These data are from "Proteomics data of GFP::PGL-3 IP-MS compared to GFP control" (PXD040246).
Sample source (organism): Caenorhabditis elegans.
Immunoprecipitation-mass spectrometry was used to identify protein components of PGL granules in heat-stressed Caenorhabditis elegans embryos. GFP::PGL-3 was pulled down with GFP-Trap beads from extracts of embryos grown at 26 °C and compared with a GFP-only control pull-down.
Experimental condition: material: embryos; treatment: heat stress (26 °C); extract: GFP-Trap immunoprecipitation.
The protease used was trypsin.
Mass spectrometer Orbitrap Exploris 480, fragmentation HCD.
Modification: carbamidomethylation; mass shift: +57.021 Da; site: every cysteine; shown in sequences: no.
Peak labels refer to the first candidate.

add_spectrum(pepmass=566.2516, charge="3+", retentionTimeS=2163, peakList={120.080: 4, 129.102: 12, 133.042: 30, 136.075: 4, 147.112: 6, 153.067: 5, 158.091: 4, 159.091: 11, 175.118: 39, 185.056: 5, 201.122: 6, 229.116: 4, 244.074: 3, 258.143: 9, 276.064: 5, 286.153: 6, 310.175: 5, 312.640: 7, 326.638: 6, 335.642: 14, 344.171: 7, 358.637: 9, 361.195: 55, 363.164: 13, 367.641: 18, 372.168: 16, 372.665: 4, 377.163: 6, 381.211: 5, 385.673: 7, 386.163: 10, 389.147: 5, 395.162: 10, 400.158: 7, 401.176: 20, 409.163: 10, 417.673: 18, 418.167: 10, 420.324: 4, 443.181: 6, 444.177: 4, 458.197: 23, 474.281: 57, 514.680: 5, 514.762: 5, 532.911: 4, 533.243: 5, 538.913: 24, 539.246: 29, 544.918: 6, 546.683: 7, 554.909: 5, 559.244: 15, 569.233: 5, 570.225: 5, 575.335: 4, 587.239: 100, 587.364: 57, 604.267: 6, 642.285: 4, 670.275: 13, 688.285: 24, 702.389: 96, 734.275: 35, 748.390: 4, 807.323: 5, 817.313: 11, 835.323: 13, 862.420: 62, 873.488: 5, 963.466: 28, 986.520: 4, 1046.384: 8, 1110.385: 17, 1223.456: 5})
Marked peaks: 175.118 -> y1, 361.195 -> y2, 474.281 -> y3, 587.364 -> y4, 702.389 -> y5, 862.420 -> y6, 963.466 -> y7, 286.153 -> b2, 401.176 -> b3, 458.197 -> b4, 587.239 -> b5, 734.275 -> b6, 367.641 -> b6²⁺, 835.323 -> b7, 418.167 -> b7²⁺, 1110.385 -> b9, 1223.456 -> b10, 158.091 -> y1-NH3, 344.171 -> y2-NH3, 569.233 -> b5-H2O, 670.275 -> b6-CH4SO, 358.637 -> b6-H2O²⁺, 817.313 -> b7-H2O, 409.163 -> b7-H2O²⁺, 1046.384 -> b9-CH4SO, 546.683 -> b9-H2O²⁺, 559.244 -> a5, 807.323 -> a7, 544.918 -> prec-CH4SO³⁺, 201.122 -> int(DL-CO), 229.116 -> int(DL), 276.064 -> int(CD), 389.147 -> int(CDL), 133.042 -> imm C(cam), 159.091 -> imm W
Possible identities:
- REDGEM[+15.9949]TCDLLWR: secure, 99%
Molecular formula: C69H109N21O25S2
Calculated mass: 1695.7345 Da
Mass error: -0.9 ppm
Intensity explained: 71%
Bonds covered: 11 of 12
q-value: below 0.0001
Neutral mass: 1695.733 Da
Order taken from the database: R1-E2